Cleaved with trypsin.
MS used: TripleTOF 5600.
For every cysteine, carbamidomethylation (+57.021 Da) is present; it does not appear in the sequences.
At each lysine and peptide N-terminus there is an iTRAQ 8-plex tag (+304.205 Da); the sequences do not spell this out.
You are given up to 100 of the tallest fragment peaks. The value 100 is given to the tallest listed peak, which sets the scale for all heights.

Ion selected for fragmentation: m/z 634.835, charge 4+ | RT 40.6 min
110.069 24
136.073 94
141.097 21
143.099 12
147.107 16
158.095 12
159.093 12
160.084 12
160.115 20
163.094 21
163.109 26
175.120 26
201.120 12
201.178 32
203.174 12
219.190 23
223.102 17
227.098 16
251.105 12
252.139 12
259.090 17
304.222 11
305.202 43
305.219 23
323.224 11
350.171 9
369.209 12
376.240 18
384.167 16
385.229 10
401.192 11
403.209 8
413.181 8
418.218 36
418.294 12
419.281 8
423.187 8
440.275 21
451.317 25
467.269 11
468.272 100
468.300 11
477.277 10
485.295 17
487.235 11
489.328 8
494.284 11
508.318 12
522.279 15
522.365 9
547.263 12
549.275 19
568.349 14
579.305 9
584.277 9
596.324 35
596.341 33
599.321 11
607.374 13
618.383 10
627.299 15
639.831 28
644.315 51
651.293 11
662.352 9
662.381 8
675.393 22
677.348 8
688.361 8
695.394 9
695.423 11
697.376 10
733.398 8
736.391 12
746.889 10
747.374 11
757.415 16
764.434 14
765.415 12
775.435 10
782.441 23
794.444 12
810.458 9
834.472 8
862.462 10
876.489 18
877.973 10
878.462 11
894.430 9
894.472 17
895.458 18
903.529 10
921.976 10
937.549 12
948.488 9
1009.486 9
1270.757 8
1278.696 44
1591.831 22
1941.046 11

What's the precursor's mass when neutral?
2535.311 Da, obtained as 4 × (m/z − 1.00728).

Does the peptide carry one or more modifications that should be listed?
Modifications to report: none.

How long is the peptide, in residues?
Residues: 18.

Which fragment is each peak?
{"y1": 175.120, "y3": 418.218, "y4": 547.263, "y5": 644.315, "y7": 894.472, "y8": 1009.486, "y10++": 639.831, "y12++": 746.889, "y13": 1591.831, "b1": 468.272, "b2": 596.341, "b3": 695.394, "b4": 782.441, "b10++": 764.434, "y1-NH3": 158.095, "y3-NH3": 401.192, "y5-NH3": 627.299, "b2-NH3": 579.305, "b4-NH3": 765.415, "a1": 440.275, "a2": 568.349, "int. VSY": 350.171, "int. PEW": 413.181, "int. LRDH": 522.279, "immonium H": 110.069, "immonium Y": 136.073, "immonium W": 159.093}

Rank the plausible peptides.
YQVSYVVDLRDHLPEWGR
How sure: very strong

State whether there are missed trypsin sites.
The peptide has 1, after R10.

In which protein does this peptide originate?
Legume lectin domain-containing protein (Ahy_A09g041438, A0A445BCR7), residues 224 to 241.

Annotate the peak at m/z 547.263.
mz=547.263; ion=y4; description=the last 4 residues (EWGR), charge 1+